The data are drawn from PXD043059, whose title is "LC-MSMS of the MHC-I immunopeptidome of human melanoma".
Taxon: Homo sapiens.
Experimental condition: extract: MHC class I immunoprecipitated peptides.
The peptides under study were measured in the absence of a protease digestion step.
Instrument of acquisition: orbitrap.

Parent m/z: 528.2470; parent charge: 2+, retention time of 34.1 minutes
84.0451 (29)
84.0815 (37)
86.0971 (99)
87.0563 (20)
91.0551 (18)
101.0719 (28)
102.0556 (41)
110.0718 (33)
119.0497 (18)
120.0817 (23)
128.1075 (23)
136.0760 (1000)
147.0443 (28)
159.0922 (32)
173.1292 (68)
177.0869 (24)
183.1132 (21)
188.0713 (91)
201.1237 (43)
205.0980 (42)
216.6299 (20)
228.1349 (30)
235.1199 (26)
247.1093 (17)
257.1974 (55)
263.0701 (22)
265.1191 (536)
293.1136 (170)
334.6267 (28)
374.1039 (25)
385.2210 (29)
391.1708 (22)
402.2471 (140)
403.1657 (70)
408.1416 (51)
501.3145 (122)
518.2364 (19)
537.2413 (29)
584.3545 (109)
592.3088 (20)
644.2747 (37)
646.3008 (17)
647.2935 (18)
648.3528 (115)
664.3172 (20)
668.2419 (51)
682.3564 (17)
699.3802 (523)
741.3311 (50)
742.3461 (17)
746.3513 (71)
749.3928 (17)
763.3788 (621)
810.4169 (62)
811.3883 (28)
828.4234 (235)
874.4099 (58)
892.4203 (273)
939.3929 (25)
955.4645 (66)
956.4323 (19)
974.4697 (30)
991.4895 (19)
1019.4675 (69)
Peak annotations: 402.2471 -> y3 | 501.3145 -> y4 | 648.3528 -> y5 | 763.3788 -> y6 | 892.4203 -> y7 | 293.1136 -> b2 | 408.1416 -> b3 | 228.1349 -> y2-H2O | 385.2210 -> y3-NH3 | 584.3545 -> y5-CH4SO | 699.3802 -> y6-CH4SO | 746.3513 -> y6-NH3 | 828.4234 -> y7-CH4SO | 874.4099 -> y7-H2O | 265.1191 -> a2 | 263.0701 -> int. DM[Oxidation] | 84.0451 -> imm E-H2O | 101.0719 -> imm Q | 102.0556 -> imm E | 136.0760 -> imm Y
Rank 1: YEDM[Oxidation]VRQV, 99%
Mods: oxidation on M4; Bond coverage: 5 of 7; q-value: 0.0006; Taxon: Homo sapiens; Measured neutral mass: 1054.479 Da